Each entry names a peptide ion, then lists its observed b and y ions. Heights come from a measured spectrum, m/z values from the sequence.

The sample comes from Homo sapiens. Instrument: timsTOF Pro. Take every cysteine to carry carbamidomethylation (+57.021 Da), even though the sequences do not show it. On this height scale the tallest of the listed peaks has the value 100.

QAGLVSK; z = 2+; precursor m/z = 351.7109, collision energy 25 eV
200.103	26	b(2)
234.145	100	y(2)
333.213	40	y(3)
446.297	22	y(4)
503.319	63	y(5)
556.309	49	b(6)
574.356	27	y(6)

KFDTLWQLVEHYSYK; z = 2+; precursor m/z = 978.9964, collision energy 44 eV
310.176	43	y(2)
391.198	61	b(3)
397.208	78	y(3)
560.271	17	y(4)
605.329	100	b(5)
697.330	31	y(5)
791.409	14	b(6)
826.373	31	y(6)
919.467	30	b(7)
1038.526	14	y(8)
1166.584	13	y(9)
1260.662	34	b(10)
1352.663	29	y(10)

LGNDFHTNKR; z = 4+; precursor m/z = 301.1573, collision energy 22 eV
285.156	18	b(3)
303.214	34	y(2)
328.185	45	y(5)(2+)
393.182	7	b(7)(2+)
400.183	12	b(4)
401.720	30	y(6)(2+)
417.257	60	y(3)
518.305	100	y(4)
655.363	41	y(5)
802.432	26	y(6)

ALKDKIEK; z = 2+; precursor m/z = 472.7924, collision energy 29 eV
276.155	23	y(2)
389.239	7	y(3)
428.250	25	b(4)
517.334	37	y(4)
556.345	44	b(5)
632.361	100	y(5)
669.429	26	b(6)
760.456	26	y(6)
798.472	7	b(7)
873.540	15	y(7)

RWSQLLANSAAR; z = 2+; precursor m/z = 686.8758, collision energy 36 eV
343.188	41	b(2)
518.268	64	y(5)
671.362	39	b(5)
702.389	77	y(7)
784.446	95	b(6)
815.473	100	y(8)
855.484	16	b(7)
943.532	16	y(9)
969.526	16	b(8)
1216.643	49	y(11)

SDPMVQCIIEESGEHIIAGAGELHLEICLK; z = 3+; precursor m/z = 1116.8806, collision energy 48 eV
203.066	10	b(2)
260.197	7	y(2)
300.119	19	b(3)
420.228	22	y(3)
431.159	85	b(4)
456.752	9	y(7)(2+)
513.294	3	y(8)(2+)
530.228	100	b(5)
533.312	15	y(4)
577.816	2	y(9)(2+)
606.326	12	y(10)(2+)
641.845	10	y(11)(2+)
658.286	37	b(6)
662.354	15	y(5)
670.356	5	y(12)(2+)
705.874	14	y(13)(2+)
762.416	12	y(14)(2+)
775.438	12	y(6)
818.317	30	b(7)
818.958	19	y(15)(2+)
856.866	8	b(15)(2+)
887.488	9	y(16)(2+)
912.497	17	y(7)
913.408	12	b(16)(2+)
931.401	28	b(8)
952.009	4	y(17)(2+)
969.950	5	b(17)(2+)
980.520	30	y(18)(2+)
1005.469	8	b(18)(2+)
1024.036	21	y(19)(2+)
1025.581	7	y(8)
1033.980	5	b(19)(2+)
1044.485	20	b(9)
1069.498	4	b(20)(2+)
1088.557	23	y(20)(2+)
1098.009	3	b(21)(2+)
1153.078	33	y(21)(2+)
1154.624	6	y(9)
1162.530	7	b(22)(2+)
1173.528	13	b(10)
1209.620	29	y(22)(2+)
1211.645	16	y(10)
1219.072	3	b(23)(2+)
1266.162	7	y(23)(2+)
1282.682	10	y(11)
1287.602	5	b(24)(2+)
1302.570	4	b(11)
1339.704	7	y(12)
1344.144	8	b(25)(2+)
1346.178	18	y(24)(2+)
1389.603	2	b(12)
1408.665	4	b(26)(2+)
1410.207	32	y(25)(2+)
1410.741	13	y(13)
1446.624	3	b(13)
1459.741	19	y(26)(2+)
1465.207	5	b(27)(2+)
1523.825	3	y(14)
1525.261	8	y(27)(2+)
1573.788	1	y(28)(2+)
1601.765	5	b(29)(2+)
1636.909	7	y(15)

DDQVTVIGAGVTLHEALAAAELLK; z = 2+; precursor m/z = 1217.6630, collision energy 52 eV
231.061	23	b(2)
260.197	57	y(2)
359.120	47	b(3)
373.281	8	y(3)
458.188	39	b(4)
502.324	21	y(4)
559.236	31	b(5)
573.361	35	y(5)
644.398	35	y(6)
658.304	100	b(6)
715.435	34	y(7)
771.388	59	b(7)
828.410	18	b(8)
828.519	9	y(8)
899.447	58	b(9)
899.556	33	y(9)
956.468	22	b(10)
1028.599	19	y(10)
1055.537	41	b(11)
1165.658	8	y(11)
1379.789	8	y(13)
1406.727	21	b(14)
1478.858	29	y(14)
1535.879	28	y(15)
1663.938	17	y(17)

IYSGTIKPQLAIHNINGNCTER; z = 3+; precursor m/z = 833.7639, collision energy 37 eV
405.209	90	y(3)
522.256	37	b(5)
551.319	52	b(10)(2+)
607.770	42	y(10)(2+)
643.379	34	b(12)(2+)
664.312	95	y(11)(2+)
711.909	85	b(13)(2+)
736.304	58	y(6)
825.472	16	b(15)(2+)
850.347	44	y(7)
868.928	94	y(15)(2+)
932.976	100	y(16)(2+)
963.431	37	y(8)
989.518	16	y(17)(2+)
1068.553	39	y(19)(2+)
1077.474	58	y(9)
1112.069	85	y(20)(2+)

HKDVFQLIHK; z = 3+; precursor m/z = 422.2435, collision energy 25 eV
266.161	100	b(2)
284.172	32	y(2)
381.188	71	b(3)
397.256	53	y(3)
480.257	99	b(4)
510.340	85	y(4)
564.332	17	y(9)(2+)
627.325	39	b(5)
638.398	44	y(5)
755.383	89	b(6)
785.467	49	y(6)
868.468	45	b(7)
981.552	77	b(8)

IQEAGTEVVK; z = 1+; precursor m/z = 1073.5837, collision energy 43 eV
345.250	86	y(3)
442.230	67	b(4)
474.292	21	y(4)
632.361	43	y(6)
703.398	95	y(7)
729.341	72	b(7)
828.410	19	b(8)
832.441	100	y(8)
927.478	17	b(9)

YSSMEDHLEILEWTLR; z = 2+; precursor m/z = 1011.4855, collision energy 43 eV
338.135	100	b(3)
575.330	89	y(4)
704.373	84	y(5)
713.245	40	b(6)
817.457	72	y(6)
850.304	18	b(7)
963.388	19	b(8)
1059.583	18	y(8)
1172.667	67	y(9)
1309.726	21	y(10)
1447.641	23	b(12)

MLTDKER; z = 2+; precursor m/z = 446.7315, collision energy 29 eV
245.132	17	b(2)
304.162	31	y(2)
346.180	35	b(3)
432.257	27	y(3)
547.283	18	y(4)
648.331	100	y(5)
761.415	10	y(6)

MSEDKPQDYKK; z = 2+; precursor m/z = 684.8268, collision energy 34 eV
275.208	22	y(2)
348.122	23	b(3)
438.271	33	y(3)
463.149	100	b(4)
553.298	66	y(4)
591.244	39	b(5)
681.357	42	y(5)
778.409	88	y(6)
816.356	38	b(7)
906.504	48	y(7)
931.383	47	b(8)
1021.531	39	y(8)
1150.574	9	y(9)
1222.541	18	b(10)